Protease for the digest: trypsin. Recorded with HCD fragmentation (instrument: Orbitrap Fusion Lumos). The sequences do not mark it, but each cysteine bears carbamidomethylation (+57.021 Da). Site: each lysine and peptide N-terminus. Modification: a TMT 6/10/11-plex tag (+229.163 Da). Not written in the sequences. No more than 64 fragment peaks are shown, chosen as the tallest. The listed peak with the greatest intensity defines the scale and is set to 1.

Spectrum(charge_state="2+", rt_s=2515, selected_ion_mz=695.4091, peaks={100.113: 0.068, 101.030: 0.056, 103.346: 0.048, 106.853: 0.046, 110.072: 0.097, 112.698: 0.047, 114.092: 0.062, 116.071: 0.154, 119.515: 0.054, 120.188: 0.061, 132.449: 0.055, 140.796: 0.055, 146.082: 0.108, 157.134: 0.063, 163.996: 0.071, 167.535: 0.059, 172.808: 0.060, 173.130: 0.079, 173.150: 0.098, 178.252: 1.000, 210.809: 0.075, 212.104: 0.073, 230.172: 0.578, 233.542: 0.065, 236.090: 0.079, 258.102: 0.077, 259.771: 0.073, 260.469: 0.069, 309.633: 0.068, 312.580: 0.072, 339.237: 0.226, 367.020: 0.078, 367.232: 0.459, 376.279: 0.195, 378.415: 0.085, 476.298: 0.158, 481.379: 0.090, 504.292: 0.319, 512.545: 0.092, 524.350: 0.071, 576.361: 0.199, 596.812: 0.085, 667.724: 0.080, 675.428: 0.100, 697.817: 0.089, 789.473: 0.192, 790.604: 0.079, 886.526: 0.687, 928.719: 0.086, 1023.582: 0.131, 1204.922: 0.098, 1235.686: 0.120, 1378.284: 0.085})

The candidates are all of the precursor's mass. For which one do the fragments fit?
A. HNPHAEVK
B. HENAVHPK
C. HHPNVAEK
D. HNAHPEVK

Pick C, HHPNVAEK.

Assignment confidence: 0.99
Identified fragments: 110.072 H immonium | 230.172 cleaved tag | 339.237 a1 | 367.232 b1 | 376.279 y1 | 476.298 a2 | 504.292 b2 | 576.361 y3 | 675.428 y4 | 789.473 y5 | 886.526 y6 | 1023.582 y7